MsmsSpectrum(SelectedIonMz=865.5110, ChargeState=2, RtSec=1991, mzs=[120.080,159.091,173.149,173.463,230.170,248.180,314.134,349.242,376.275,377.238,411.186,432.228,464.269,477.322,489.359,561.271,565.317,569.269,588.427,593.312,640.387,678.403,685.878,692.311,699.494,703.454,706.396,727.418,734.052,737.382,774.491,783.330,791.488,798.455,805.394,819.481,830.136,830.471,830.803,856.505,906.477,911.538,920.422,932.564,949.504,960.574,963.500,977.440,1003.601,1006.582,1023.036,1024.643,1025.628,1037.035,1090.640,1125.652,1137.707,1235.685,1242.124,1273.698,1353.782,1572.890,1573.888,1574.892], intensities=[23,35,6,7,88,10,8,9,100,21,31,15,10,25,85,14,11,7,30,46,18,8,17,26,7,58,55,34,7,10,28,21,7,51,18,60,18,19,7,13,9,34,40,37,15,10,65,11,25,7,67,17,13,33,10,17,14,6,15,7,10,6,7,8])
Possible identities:
* [TMT6plex]-FSELLLASYTK[TMT6plex] - 99%
Modifications: a TMT 6/10/11-plex tag on the N-terminus and a TMT 6/10/11-plex tag on K11; Calculated mass: 1729.0068 Da; Mass error: +0.4 ppm; Matched intensity: 46%; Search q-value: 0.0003; Protein: Putative dynein intermediate chain protein (CTHT_0056990, G0SCF1); Residues: 304-314; Protein's organism: Chaetomium thermophilum; Order not fixed by the main ion series: none
Fragment matches: y1 376.275, y2 477.322, y3 640.387, y4 727.418, y5 798.455, y6 911.538, y8 1137.707, y10 1353.782, b1 377.238, b2 464.269, b3 593.312, b4 706.396, b5 819.481, b6 932.564, b7 1003.601, b8 1090.640, b9-H2O 1235.685, a1 349.242, a3 565.317, a4 678.403, a5 791.488, p-H2O 2+ 856.505, Imm-F 120.080, tag ion 230.170

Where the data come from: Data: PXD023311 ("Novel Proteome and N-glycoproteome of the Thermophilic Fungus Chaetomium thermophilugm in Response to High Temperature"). The origin of the sample is Thermochaetoides thermophila. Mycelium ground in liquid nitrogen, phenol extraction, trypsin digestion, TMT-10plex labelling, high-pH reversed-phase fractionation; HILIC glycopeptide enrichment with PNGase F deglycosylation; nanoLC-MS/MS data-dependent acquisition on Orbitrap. Recorded for this sample: strain: CGMCC 3.17990; material: mycelium; medium: CCM medium; time: 3 days growth; temperature: 30, 50 and 55 °C mixed in one TMT set; fraction: 4. Proteins were proteolysed with trypsin. MS2 spectra: HCD, acquired on Q Exactive Plus.